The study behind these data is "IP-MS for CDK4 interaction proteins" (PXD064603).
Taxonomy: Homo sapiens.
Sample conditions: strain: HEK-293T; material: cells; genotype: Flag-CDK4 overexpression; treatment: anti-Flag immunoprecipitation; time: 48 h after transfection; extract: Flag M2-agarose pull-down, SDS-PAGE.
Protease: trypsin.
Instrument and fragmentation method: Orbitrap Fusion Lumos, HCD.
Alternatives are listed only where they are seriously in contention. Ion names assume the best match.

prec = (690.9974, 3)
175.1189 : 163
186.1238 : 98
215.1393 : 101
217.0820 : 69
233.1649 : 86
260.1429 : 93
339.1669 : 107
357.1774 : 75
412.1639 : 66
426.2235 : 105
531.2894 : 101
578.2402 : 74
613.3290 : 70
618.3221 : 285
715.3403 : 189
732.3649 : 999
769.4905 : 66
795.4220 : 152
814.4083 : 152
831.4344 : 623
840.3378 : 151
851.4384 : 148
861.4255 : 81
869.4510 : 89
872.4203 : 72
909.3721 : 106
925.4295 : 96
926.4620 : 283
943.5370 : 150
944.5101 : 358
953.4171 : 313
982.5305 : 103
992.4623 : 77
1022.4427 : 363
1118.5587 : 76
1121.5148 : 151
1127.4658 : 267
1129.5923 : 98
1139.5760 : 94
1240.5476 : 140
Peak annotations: 175.1189 y1 +R; 531.2894 y4 +NLE; 618.3221 y5 +S; 732.3649 y6 +N; 831.4344 y7 +V; 944.5101 y8 +L; 1118.5587 y9 +C(pam); 578.2402 b5; 840.3378 b7 +FD; 953.4171 b8 +L; 1127.4658 b9 +C(pam); 1240.5476 b10 +L; 715.3403 y6-NH3; 814.4083 y7-NH3; 339.1669 internal-NLE-H2O; 357.1774 internal-NLE
Top candidate: GYGHYFDLC(pam)LVNSNLER, 90%
Share of listed intensity explained: 59%; Backbone bonds with an ion: 9 of 16; Protein's organism: Homo sapiens